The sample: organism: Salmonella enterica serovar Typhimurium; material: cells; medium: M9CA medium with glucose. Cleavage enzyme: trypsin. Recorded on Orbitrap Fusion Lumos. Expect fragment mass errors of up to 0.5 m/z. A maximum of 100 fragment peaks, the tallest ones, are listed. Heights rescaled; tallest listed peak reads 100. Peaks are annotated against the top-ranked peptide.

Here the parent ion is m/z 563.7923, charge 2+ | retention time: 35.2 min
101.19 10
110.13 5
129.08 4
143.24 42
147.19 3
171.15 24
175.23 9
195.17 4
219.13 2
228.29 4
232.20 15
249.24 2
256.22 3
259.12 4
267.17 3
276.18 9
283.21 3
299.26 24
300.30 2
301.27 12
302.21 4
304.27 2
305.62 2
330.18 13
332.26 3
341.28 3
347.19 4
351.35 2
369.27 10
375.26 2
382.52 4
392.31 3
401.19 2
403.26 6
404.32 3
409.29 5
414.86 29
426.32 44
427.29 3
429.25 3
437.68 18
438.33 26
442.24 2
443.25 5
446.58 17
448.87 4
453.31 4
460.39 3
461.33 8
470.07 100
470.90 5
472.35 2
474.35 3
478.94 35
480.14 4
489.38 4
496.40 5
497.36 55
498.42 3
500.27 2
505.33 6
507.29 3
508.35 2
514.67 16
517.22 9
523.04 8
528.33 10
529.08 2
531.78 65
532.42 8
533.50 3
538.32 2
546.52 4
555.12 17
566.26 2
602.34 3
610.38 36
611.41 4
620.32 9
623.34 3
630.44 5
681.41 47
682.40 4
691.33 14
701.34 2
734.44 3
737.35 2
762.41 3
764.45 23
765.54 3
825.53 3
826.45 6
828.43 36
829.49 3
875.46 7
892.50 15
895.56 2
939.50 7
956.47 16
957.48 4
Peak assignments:
imm H: 110.13
a2: 143.24
b2: 171.15
y1: 175.23
y2: 232.20
b3: 299.26
y3: 369.27
y4-NH3: 409.29
y8++: 414.86
y4: 426.32
y4 13C: 427.29
b4-NH3: 429.25
y9++: 478.94
y5: 497.36
y5 13C: 498.42
b5-NH3: 500.27
b5: 517.22
y10++: 528.33
precursor-H2O++: 555.12
y6: 610.38
y6 13C: 611.41
b6: 630.44
y7: 681.41
y7 13C: 682.40
b7: 701.34
y8: 828.43
y8 13C: 829.49
b9: 895.56
y9-NH3: 939.50
y9: 956.47
y9 13C: 957.48
Likeliest peptide: AVQM(ox)ALAGHGR 99%
Mods: oxidation on M4
Theoretical neutral mass: 1125.5713 Da
Precursor error: -1.1 ppm
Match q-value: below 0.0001
Neutral mass: 1125.570 Da